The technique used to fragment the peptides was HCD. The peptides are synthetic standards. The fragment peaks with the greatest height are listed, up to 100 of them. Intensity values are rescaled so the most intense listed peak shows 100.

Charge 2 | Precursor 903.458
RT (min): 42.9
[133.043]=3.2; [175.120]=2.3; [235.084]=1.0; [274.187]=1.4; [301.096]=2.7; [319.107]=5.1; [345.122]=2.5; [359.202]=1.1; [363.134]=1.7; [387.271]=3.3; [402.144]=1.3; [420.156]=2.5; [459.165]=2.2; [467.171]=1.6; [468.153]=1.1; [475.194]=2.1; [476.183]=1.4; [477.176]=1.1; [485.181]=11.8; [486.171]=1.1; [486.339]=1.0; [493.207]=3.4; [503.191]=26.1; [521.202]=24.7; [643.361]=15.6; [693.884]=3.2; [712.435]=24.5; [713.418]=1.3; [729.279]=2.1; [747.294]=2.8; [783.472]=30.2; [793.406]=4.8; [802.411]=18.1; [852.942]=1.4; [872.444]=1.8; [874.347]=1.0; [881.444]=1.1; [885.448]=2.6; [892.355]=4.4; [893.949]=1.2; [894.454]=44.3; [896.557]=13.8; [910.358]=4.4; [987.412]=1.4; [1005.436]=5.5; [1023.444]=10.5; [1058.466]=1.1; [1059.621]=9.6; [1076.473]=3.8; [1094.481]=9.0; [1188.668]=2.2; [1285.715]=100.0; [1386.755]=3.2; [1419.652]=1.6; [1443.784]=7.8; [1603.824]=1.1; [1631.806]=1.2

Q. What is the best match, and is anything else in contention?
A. TTC[Carbamidomethyl]GTPEYIAPEVLVR, 99%

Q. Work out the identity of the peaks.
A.
- imm C(cam), 133.04
- y1, 175.12
- y2, 274.19
- int TC[Carbamidomethyl]G-18, 301.10
- int TC[Carbamidomethyl]G, 319.11
- b3-18, 345.12
- b3, 363.13
- y3, 387.27
- b4-18, 402.14
- b4, 420.16
- y4, 486.34
- a5, 493.21
- b5-18, 503.19
- b5, 521.20
- y11^2+, 643.36
- y12^2+, 693.88
- y6, 712.44
- b7, 747.29
- y7, 783.47
- y14-18^2+, 793.41
- y14^2+, 802.41
- y15^2+, 852.94
- b8-18, 892.36
- precursor-18^2+, 894.45
- y8, 896.56
- b8, 910.36
- b9-18, 1005.44
- b9, 1023.44
- y9, 1059.62
- b10-18, 1076.47
- b10, 1094.48
- y10, 1188.67
- y11, 1285.72
- y12, 1386.76
- b13, 1419.65
- y13, 1443.78
- y14, 1603.82
- b15, 1631.81

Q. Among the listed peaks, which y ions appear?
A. y1, y2, y3, y4, y6, y7, y8, y9, y10, y11, y12, y13, y14 and y15.

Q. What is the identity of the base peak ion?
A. The peak at m/z 1285.715 comes from y11, that is, the last 11 residues (PEYIAPEVLVR), charge 1+.

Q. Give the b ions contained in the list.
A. b3, b4, b5, b7, b8, b9, b10, b13 and b15.

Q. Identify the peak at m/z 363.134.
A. m/z 363.134 is identified as b3, representing the first 3 residues (TTC), charge 1+.